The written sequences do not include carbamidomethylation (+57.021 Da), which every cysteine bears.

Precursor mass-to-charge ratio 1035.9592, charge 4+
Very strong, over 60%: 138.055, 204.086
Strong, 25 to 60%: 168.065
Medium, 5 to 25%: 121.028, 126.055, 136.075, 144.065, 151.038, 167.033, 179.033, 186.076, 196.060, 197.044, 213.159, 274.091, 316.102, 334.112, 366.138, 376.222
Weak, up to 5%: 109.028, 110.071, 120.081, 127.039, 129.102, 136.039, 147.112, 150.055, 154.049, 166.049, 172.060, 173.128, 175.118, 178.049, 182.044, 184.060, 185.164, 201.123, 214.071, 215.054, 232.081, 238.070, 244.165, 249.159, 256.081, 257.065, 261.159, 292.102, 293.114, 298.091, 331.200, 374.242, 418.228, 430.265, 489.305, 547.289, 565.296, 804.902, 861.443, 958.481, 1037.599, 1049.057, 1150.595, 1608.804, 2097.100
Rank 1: VLYLPAYN(+2245.80)CTLRPVSK with an M+1 precursor, probability 90%
PTMs: an N-glycan of composition HexNAc5Hex4NeuAc2 on N8
Share of listed intensity explained: 67%
Backbone bonds with an ion: 5 of 15
Protein's organism: Rattus norvegicus
Precursor neutral mass: 4139.808 Da (M+1 peak)
Residues the ladder does not order: V1-L2, P5-R12, P13-S15
Labelled peaks:
y1	147.112
y4	430.265
b2	213.159
b3	376.222
b4	489.305
y1-H2O	129.102
a2	185.164
ox HexNAc fragment	138.055
ox HexNAc fragment	144.065
ox HexNAc-2H2O	168.065
ox HexNAc-H2O	186.076
ox HexNAc	204.086
ox NeuAc-H2O	274.091
ox NeuAc	292.102
ox HexHexNAc	366.138
Y1 2+	1049.057
Y2 2+	1150.595
Y1	2097.100
imm. Y	136.075

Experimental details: Sample: Rattus norvegicus. Recorded for this sample: method: nanoLC-MS/MS, data-dependent acquisition, label-free. The proteins had been digested by trypsin.